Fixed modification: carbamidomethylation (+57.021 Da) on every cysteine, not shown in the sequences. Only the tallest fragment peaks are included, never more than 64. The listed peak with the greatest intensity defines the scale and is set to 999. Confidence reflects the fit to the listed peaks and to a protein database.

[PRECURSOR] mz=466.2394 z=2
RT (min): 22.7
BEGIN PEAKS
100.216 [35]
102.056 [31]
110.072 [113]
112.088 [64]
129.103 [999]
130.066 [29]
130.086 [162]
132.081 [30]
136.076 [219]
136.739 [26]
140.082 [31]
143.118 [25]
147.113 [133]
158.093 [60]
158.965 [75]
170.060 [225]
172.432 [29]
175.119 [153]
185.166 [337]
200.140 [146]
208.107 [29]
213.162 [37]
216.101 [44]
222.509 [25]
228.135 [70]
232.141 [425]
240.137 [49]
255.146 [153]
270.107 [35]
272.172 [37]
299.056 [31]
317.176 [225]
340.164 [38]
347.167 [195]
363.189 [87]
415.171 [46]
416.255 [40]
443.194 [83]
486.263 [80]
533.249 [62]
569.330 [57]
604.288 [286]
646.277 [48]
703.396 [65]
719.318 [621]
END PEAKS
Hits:
1) LVDATCPR: 0.99
Modified residues: only the fixed ones; Molecular formula: C38H66N12O13S; Precursor mass error: +5.3 ppm; Intensity explained: 32%; Cleavages seen: 5 of 7; Stretches of unproven order: L1-V2, T5-C6
Interpreted peaks:
112.088	Imm-R-NH3
158.093	y1-NH3
175.119	y1
185.166	a2
213.162	b2
255.146	y2-NH3
272.172	y2
415.171	y3-NH3
533.249	y4
604.288	y5
719.318	y6

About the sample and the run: Conditions of this sample: material: cell pellet. Proteolysis was carried out with trypsin. Instrument = Q Exactive.